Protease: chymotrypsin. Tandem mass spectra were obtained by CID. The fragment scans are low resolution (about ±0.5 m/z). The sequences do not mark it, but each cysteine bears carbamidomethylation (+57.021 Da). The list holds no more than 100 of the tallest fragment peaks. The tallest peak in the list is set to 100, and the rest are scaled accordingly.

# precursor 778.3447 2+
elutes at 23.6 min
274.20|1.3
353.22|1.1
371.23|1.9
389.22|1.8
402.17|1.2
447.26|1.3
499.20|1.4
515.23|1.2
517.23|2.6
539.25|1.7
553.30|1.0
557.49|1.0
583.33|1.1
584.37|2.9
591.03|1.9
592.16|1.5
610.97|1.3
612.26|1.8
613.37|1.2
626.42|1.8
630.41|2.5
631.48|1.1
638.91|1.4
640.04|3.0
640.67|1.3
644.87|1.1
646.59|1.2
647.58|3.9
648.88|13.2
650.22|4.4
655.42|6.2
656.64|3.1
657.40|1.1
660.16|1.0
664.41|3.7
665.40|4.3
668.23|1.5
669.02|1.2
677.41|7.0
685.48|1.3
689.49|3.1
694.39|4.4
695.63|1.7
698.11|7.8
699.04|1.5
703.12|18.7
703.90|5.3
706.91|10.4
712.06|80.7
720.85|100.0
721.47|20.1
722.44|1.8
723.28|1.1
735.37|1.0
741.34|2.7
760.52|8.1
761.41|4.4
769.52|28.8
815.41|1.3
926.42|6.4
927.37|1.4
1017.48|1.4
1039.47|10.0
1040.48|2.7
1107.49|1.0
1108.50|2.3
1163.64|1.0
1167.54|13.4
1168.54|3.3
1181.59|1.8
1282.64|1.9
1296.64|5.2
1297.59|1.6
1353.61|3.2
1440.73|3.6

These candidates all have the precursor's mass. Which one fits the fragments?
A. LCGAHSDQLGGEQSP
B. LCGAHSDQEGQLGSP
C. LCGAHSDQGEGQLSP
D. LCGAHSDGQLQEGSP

Option: D; peptide: LCGAHSDGQLQEGSP. In terms of matched b and y ions, the counts are 17 for A, 18 for B, 17 for C and 24 for D.

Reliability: 99%
Fragment annotation: 517.23 = y5, 584.37 = b11 2+, 630.41 = y6, 631.48 = y6 iso1, 648.88 = b12 2+, 677.41 = b13 2+, 712.06 = b14-H2O 2+, 720.85 = b14 2+, 769.52 = precursor-H2O 2+, 926.42 = b9, 927.37 = b9 iso1, 1039.47 = b10, 1040.48 = b10 iso1, 1167.54 = b11, 1168.54 = b11 iso1, 1296.64 = b12, 1297.59 = b12 iso1, 1353.61 = b13, 1440.73 = b14